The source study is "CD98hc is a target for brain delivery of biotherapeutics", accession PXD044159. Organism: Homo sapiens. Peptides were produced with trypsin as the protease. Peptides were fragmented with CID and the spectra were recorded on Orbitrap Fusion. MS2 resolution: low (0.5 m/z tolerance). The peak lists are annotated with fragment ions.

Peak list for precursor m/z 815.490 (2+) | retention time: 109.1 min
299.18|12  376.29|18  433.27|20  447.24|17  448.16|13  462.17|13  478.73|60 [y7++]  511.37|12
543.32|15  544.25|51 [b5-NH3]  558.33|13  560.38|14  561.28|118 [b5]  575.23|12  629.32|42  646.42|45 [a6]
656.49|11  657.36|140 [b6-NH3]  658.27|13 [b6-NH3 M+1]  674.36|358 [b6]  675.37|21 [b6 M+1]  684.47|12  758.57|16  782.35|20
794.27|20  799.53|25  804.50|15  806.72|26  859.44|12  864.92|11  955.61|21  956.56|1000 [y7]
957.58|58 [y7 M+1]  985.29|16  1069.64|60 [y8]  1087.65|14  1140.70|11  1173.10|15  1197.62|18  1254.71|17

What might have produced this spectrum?
  YVINAIPPTLTAK[+229.1629] 98%

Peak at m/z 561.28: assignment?
m/z 561.28 = b5; the first 5 residues (YVINA), charge 1+.

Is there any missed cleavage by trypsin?
The peptide contains none.

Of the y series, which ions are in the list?
y7 and y8.

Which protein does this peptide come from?
Amine oxidase [flavin-containing] A (MAOA, P21397), residues 268 to 280.